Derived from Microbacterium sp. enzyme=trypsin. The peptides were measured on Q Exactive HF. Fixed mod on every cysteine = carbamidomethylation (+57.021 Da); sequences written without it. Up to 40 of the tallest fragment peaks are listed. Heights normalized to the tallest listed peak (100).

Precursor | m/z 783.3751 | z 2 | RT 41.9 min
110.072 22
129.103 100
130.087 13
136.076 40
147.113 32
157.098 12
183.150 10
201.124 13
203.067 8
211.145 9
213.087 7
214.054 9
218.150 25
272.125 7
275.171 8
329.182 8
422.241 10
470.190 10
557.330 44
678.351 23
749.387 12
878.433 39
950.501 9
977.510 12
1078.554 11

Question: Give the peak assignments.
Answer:
* 129.103 = a2+
* 130.087 = y1-NH3+
* 147.113 = y1+
* 157.098 = b2+
* 201.124 = y2-NH3+
* 203.067 = int(DS)
* 218.150 = y2+
* 272.125 = b3+
* 275.171 = y3+
* 422.241 = y4+
* 470.190 = b5-H2O+
* 678.351 = y7+
* 749.387 = y8+
* 878.433 = y9+
* 977.510 = y10+
* 1078.554 = y11+

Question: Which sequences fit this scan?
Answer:
1) GVDSETVEAGQAFGAK, probability 99%

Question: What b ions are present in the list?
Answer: b2 and b3.

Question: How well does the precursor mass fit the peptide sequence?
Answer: Calculated m/z: 783.3757; error: -0.8 ppm.